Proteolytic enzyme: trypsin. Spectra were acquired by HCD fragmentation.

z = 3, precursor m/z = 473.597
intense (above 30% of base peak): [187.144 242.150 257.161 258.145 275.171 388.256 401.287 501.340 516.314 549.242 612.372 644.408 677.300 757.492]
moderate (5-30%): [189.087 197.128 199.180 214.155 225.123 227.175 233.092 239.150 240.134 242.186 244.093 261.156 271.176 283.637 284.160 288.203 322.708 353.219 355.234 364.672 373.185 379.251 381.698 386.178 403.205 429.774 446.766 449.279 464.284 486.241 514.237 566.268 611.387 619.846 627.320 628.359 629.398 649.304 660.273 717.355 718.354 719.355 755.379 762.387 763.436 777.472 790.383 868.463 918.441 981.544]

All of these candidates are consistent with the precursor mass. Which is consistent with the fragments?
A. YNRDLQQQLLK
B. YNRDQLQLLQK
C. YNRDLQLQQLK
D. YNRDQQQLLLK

Chosen: B (YNRDQLQLLQK). Matched ions (b and y): 7 for A, 9 for B, 6 for C and 4 for D.

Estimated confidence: very strong
Marked peaks: y2-H2O = 257.16 | y2-NH3 = 258.15 | y2 = 275.17 | int. LQL = 355.23 | int. NRD = 386.18 | y3 = 388.26 | y4 = 501.34 | int. NRDQ = 514.24 | b4 = 549.24 | y5-NH3 = 612.37 | y10-NH3²⁺ = 619.85 | y10²⁺ = 628.36 | y5 = 629.40 | a5 = 649.30 | b5-NH3 = 660.27 | b5 = 677.30 | a6 = 762.39 | b6 = 790.38 | b7 = 918.44